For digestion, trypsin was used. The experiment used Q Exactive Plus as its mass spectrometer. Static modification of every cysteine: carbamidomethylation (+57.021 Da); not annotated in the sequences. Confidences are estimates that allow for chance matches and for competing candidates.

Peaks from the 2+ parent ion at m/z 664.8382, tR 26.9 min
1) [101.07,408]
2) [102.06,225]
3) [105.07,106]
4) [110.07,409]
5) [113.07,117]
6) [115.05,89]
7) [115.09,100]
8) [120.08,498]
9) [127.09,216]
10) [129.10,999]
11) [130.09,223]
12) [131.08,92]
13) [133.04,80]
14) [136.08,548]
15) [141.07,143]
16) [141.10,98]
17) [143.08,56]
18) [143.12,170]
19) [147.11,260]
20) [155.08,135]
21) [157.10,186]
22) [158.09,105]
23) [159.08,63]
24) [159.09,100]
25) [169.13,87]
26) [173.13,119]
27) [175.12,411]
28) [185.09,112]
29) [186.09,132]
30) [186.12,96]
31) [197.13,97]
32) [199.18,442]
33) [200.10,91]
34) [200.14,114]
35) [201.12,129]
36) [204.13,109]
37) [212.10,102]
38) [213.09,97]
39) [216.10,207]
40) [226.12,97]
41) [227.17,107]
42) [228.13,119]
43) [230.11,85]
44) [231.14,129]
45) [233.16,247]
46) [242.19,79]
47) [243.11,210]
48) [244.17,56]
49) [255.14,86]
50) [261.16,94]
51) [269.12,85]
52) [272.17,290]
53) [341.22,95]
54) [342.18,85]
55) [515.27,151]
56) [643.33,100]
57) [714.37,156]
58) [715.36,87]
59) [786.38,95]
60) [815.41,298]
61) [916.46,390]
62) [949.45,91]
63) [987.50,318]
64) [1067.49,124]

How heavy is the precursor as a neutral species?
First m/z − 1.00728, then × 2: 1327.662 Da.

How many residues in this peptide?
13 residues in total.

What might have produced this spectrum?
#1 VGGQATTAQGWPR (confidence 0.99)

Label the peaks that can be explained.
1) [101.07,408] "imm Q"
2) [102.06,225] "?"
3) [105.07,106] "?"
4) [110.07,409] "?"
5) [113.07,117] "?"
6) [115.05,89] "?"
7) [115.09,100] "?"
8) [120.08,498] "?"
9) [127.09,216] "?"
10) [129.10,999] "a2"
11) [130.09,223] "?"
12) [131.08,92] "?"
13) [133.04,80] "?"
14) [136.08,548] "?"
15) [141.07,143] "?"
16) [141.10,98] "?"
17) [143.08,56] "?"
18) [143.12,170] "?"
19) [147.11,260] "?"
20) [155.08,135] "?"
21) [157.10,186] "b2"
22) [158.09,105] "y1-NH3"
23) [159.08,63] "?"
24) [159.09,100] "imm W"
25) [169.13,87] "?"
26) [173.13,119] "?"
27) [175.12,411] "y1"
28) [185.09,112] "?"
29) [186.09,132] "?"
30) [186.12,96] "a3"
31) [197.13,97] "?"
32) [199.18,442] "?"
33) [200.10,91] "?"
34) [200.14,114] "?"
35) [201.12,129] "?"
36) [204.13,109] "?"
37) [212.10,102] "?"
38) [213.09,97] "?"
39) [216.10,207] "?"
40) [226.12,97] "?"
41) [227.17,107] "?"
42) [228.13,119] "?"
43) [230.11,85] "?"
44) [231.14,129] "?"
45) [233.16,247] "?"
46) [242.19,79] "?"
47) [243.11,210] "GGQ internal"
48) [244.17,56] "?"
49) [255.14,86] "y2-NH3"
50) [261.16,94] "?"
51) [269.12,85] "?"
52) [272.17,290] "y2"
53) [341.22,95] "?"
54) [342.18,85] "b4"
55) [515.27,151] "y4"
56) [643.33,100] "y5"
57) [714.37,156] "y6"
58) [715.36,87] "?"
59) [786.38,95] "?"
60) [815.41,298] "y7"
61) [916.46,390] "y8"
62) [949.45,91] "?"
63) [987.50,318] "y9"
64) [1067.49,124] "?"

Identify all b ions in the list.
b2 and b4.

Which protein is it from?
Uncharacterized protein (PTTT1_LOCUS45055, A0A8J9X7C3), residues 5 to 17.